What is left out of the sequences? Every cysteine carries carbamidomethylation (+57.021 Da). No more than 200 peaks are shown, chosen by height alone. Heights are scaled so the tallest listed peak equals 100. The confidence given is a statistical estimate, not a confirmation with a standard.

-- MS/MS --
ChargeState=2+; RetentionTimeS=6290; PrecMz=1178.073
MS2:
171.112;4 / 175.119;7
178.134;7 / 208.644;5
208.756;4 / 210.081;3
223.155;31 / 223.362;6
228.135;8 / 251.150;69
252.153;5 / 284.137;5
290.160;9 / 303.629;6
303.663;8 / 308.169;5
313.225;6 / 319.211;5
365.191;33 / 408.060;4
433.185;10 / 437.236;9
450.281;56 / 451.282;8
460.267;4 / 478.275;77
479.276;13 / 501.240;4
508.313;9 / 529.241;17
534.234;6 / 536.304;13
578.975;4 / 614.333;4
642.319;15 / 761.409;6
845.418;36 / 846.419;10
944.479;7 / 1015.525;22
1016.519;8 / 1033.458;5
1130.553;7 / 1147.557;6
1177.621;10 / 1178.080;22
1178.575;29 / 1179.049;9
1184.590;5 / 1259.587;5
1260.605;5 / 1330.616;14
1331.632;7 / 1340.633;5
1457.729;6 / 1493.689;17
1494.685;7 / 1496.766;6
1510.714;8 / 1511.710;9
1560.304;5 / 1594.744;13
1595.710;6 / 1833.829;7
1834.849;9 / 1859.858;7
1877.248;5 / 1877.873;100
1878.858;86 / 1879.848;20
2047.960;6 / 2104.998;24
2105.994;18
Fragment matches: none made
Match: no peptide assigned
Precursor neutral mass: 2354.131 Da

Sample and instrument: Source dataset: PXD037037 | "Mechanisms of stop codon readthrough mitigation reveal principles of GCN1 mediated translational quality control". The study's record names Caenorhabditis elegans and Homo sapiens. Digested with trypsin. Instrument: Q Exactive HF; fragmentation: HCD.